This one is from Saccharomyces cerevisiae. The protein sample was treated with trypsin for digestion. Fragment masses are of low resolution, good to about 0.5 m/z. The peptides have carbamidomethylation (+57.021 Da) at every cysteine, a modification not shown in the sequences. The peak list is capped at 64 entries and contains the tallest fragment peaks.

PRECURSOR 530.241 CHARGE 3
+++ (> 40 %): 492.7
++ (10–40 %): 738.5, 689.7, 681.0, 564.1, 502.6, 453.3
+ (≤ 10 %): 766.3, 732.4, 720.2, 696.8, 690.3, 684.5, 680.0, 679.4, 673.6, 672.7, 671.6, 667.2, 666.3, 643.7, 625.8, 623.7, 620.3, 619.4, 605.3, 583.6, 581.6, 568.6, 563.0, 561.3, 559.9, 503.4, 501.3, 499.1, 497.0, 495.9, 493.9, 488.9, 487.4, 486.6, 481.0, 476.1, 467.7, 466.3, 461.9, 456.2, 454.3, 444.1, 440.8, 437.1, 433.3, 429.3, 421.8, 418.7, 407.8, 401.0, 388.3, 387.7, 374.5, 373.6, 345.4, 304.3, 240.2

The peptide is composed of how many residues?
It contains 13 residues.

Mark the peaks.
561.3	y4+
453.3	y7++ +SEK
689.7	y11++
738.5	y12++ +P
492.7	y12+++
681.0	y11-H2O++

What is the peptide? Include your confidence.
IPQDDDSEKQEER, 99%

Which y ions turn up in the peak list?
y4, y7, y11 and y12.